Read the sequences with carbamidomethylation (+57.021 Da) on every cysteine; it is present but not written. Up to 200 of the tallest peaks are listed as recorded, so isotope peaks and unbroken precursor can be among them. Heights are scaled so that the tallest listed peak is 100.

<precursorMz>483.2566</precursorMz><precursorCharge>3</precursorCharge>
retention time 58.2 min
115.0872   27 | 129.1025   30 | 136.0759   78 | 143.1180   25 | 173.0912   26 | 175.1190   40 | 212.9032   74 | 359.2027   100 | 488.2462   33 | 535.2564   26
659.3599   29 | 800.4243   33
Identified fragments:
* 136.0759 = Y immonium
* 173.0912 = b2
* 175.1190 = y1
* 359.2027 = y3
* 488.2462 = y4
* 535.2564 = b5
* 800.4243 = y8
Ranking: {"TAAQYIAAGIEPSR": 0.90}
Elemental formula: C63H102N18O21
Calculated monoisotopic mass: 1446.7467 Da
Error: +0.9 ppm
Protein: Tryptophan--tRNA ligase (trpS, A0A4Y3QH95)
Location: 64-77
Measured neutral mass: 1446.748 Da

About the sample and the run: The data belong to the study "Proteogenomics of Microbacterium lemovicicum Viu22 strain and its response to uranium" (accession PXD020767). Species of origin: Microbacterium sp. LEw-1055. Proteins separated by SDS-PAGE, bands sliced and digested with trypsin; peptides analysed by nanoLC-MS/MS on a Q Exactive HF with a 180-min gradient. The sample: strain: Viu22. Peptides were generated by digestion with trypsin. The instrument was Q Exactive HF.